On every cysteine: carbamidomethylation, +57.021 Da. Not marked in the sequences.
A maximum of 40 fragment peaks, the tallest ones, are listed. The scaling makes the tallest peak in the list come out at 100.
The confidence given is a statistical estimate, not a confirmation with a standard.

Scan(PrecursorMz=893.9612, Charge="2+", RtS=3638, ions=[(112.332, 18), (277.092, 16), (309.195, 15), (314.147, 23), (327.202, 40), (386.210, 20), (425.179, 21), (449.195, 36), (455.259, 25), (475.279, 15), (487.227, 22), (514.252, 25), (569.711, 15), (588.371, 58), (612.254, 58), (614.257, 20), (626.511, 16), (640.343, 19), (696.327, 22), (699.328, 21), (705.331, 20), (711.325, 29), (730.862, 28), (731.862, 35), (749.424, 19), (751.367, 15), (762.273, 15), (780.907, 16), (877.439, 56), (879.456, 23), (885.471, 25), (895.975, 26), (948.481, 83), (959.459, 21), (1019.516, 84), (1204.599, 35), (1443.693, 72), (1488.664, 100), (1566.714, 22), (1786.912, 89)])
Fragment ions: {"b3-H2O": 309.195, "QQG internal": 314.147, "b3": 327.202, "b4": 455.259, "y5": 588.371, "b6": 640.343, "y13++": 730.862, "b7-NH3": 751.367, "y7": 877.439, "y8": 948.481, "y9": 1019.516, "y11": 1204.599, "y13-NH3": 1443.693, "p": 1786.912}
Match: NLVQQGQAAECLNTIK
Est. probability: 0.99
Monoisotopic mass: 1785.9043 Da | Mass error: +2.0 ppm | Share of listed intensity explained: 49% | Bond coverage: 8 of 15 | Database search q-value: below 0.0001 | Organism: Schizosaccharomyces pombe

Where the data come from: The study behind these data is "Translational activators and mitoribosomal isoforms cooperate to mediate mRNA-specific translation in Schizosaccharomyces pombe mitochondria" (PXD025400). Taxonomy: Schizosaccharomyces pombe 927. Anti-cMyc immunoprecipitation from mitochondria (Mg2+), short SDS-PAGE migration, Coomassie staining, in-gel trypsin digestion; nanoElute C18 Aurora column 100 min gradient, timsTOF Pro PASEF DDA, m/z 100-1700. Conditions of this sample: material: mitochondria; extract: anti-cMyc immunoprecipitate. Enzyme used for proteolysis: trypsin. Data acquired on timsTOF Pro.